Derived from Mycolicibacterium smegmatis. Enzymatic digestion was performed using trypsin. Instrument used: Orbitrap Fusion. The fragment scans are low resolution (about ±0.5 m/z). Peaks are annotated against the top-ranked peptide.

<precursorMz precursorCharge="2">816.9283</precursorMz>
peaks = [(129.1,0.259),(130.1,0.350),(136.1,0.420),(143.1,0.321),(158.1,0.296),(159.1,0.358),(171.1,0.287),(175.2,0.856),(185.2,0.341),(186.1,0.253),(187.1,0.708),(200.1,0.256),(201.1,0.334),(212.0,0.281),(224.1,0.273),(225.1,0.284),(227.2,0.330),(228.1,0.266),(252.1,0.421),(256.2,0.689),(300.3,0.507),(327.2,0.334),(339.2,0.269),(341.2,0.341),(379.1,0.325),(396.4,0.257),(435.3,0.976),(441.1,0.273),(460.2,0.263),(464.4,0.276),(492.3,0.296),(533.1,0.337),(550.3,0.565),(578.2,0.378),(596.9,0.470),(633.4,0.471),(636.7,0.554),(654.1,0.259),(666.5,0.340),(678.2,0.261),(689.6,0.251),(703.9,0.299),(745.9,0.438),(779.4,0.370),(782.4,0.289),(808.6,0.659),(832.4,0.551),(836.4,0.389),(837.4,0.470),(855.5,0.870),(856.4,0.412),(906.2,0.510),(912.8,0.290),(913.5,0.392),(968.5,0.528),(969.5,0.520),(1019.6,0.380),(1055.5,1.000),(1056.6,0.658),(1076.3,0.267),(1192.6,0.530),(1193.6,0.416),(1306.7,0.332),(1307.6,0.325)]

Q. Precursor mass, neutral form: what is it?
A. The neutral mass is 1631.842 Da, from (m/z − 1.00728) × 2.

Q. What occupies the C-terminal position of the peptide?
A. Arginine (R).

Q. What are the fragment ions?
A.
175.2	y1
435.3	y3
550.3	y4
855.5	y7
968.5	y8
1055.5	y9
1192.6	y10
596.9	y10(2+)
1306.7	y11
654.1	y11(2+)
689.6	y12(2+)
745.9	y13(2+)
143.1	b2
256.2	b3
327.2	b4
441.1	b5
578.2	b6
158.1	y1-NH3
856.4	y7 M+1
1056.6	y9 M+1
1193.6	y10 M+1
1307.6	y11 M+1

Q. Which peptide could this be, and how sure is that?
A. AALANHSLSFADFLR
Conf.: confident

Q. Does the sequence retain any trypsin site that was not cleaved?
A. No, none.

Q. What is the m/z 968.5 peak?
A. That's y8 at m/z 968.5, in other words the last 8 residues (LSFADFLR), charge 1+.

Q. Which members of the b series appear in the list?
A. b2, b3, b4, b5 and b6.